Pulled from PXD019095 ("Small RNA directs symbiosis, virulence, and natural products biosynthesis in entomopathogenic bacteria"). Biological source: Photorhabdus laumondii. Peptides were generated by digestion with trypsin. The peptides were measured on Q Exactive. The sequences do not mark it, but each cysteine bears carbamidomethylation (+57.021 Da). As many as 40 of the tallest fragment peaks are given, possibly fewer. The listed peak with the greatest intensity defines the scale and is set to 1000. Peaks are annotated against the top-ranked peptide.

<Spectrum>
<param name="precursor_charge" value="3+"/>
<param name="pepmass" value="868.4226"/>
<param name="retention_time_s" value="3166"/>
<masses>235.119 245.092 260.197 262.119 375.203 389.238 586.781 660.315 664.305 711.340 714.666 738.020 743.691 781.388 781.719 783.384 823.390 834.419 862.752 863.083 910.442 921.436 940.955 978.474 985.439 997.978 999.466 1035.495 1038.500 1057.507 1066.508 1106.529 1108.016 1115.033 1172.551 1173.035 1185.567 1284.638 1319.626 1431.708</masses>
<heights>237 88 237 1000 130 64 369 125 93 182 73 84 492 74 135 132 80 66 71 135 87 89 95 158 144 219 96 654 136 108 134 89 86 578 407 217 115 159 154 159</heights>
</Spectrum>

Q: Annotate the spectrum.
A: 262.119 [b2+], 1035.495 [y11+], 1115.033 [y21++], 743.691 [y21+++], 1172.551 [y12+], 586.781 [y12++], 235.119 [PH internal], 260.197 [y2+], 997.978 [y19++], 1284.638 [b11+], 1431.708 [b12+], 978.474 [y10+], 1319.626 [y13+], 1038.500 [b9+], 781.719 [y22+++ 13C], 863.083 [parent-NH3+++ 13C], 1066.508 [y20++], 783.384 [y15++], 375.203 [b3+], 660.315 [y13++], 1185.567 [b10+], 1057.507 [y20-H2O++], 999.466 [b19-NH3++], 940.955 [y18++], 664.305 [PHNSLD internal], 1106.529 [y21-NH3++], 245.092 [b2-NH3+], 1108.016 [b21++], 781.388 [y22+++], 862.752 [parent-NH3+++], 834.419 [y8+], 389.238 [y3+]

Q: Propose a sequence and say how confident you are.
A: FNLPHNSLDFVFHGGSGSTAEEIK
Conf.: almost certain, 99%